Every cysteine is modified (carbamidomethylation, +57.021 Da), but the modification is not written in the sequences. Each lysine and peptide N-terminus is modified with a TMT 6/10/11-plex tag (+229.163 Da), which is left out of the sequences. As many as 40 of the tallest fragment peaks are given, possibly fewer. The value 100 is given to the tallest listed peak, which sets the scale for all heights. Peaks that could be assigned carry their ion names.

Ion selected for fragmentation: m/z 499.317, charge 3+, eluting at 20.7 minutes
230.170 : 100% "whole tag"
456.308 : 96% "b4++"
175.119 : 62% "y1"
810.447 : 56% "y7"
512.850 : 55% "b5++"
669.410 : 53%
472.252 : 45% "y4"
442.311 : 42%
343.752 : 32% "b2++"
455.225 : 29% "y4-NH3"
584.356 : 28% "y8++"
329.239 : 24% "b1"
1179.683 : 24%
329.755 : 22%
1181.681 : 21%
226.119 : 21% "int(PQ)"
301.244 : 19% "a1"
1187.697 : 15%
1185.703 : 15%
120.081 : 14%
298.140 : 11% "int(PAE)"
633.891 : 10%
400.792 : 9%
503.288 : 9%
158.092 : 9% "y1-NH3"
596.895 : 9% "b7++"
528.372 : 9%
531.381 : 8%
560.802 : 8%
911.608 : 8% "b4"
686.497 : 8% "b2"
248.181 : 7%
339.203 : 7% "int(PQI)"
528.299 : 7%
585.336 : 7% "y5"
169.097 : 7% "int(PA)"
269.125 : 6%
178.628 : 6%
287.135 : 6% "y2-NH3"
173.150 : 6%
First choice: VKPQIPAER
Confidence: 0.99
Alternatives: nothing close
PTMs: only the fixed ones
Elemental formula: C62[13C]8H120N16[15N]2O17
Calculated monoisotopic mass: 1494.9288 Da
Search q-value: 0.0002
Organism: Rattus norvegicus

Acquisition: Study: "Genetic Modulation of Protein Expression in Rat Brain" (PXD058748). The sample comes from Rattus norvegicus. Sample conditions: material: whole brain. The proteins were cleaved with trypsin. Instrument: Orbitrap Fusion, HCD.